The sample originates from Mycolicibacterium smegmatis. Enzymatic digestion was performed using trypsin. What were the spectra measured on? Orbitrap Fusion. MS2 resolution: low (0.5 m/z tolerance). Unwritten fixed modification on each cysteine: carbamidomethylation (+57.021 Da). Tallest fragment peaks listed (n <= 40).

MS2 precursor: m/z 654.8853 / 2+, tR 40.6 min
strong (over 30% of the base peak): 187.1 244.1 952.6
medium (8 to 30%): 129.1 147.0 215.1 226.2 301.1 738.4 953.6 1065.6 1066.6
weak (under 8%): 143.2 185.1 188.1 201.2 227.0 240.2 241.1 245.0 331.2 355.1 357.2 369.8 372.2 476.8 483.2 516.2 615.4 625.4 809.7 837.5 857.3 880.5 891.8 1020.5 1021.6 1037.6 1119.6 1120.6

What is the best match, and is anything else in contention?
SGRPGAVLVDIPK, 99%

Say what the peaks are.
129.1 y1-H2O+; 147.0 y1+; 226.2 y2-H2O+; 244.1 y2+; 301.1 b3+; 357.2 y3+; 369.8 b8++; 625.4 b7+; 738.4 b8+; 952.6 b10+; 953.6 b10+ iso1; 1037.6 a11+; 1065.6 b11+; 1066.6 b11+ iso1

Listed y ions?
y1, y2 and y3.

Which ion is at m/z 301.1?
The peak at m/z 301.1 comes from b3+, that is, the first 3 residues (SGR), charge 1+.

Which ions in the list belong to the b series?
b3, b7, b8, b10 and b11.